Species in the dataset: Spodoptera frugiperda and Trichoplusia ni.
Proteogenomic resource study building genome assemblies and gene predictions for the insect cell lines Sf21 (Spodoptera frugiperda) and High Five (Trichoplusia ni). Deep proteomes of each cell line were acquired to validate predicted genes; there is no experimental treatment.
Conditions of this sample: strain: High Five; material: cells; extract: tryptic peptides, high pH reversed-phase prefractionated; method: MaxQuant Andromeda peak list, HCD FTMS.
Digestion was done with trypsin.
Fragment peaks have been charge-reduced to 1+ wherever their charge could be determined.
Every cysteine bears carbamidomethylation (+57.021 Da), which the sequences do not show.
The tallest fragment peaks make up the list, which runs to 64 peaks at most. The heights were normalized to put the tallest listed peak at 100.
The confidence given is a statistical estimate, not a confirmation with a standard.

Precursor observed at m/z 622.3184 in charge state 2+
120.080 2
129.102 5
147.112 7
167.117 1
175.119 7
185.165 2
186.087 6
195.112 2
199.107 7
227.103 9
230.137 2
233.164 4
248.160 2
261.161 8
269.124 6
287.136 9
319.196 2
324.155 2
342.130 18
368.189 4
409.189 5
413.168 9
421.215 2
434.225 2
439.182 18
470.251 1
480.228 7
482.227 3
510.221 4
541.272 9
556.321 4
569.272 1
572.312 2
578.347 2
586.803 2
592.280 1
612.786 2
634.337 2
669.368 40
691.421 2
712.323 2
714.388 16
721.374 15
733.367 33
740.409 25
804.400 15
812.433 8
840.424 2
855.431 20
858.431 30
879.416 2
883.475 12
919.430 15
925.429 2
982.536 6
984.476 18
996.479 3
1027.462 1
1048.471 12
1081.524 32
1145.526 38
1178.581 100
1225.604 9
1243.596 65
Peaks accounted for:
y1 +K: 147.112
y2 +T: 248.160
y3 +A: 319.196
y4 +D: 434.225
y6 +TV: 634.337
y7 +S: 721.374
y8 +H: 858.431
y11 2+ +NTV: 586.803
b2 +AN: 186.087
b3 +T: 287.136
b9: 925.429
b10 +A: 996.479
y1-H2O: 129.102
y8-H2O: 840.424
y9-H2O 2+: 470.251
b3-H2O: 269.124
b4-H2O: 368.189
b6-H2O: 592.280
Candidate: ANTVHSTVDATK, probability 90%
PTMs: none
Elemental formula: C51H86N16O20
Explained intensity: 14%
Cleavages seen: 10 of 11
Stretches of unproven order: T7-V8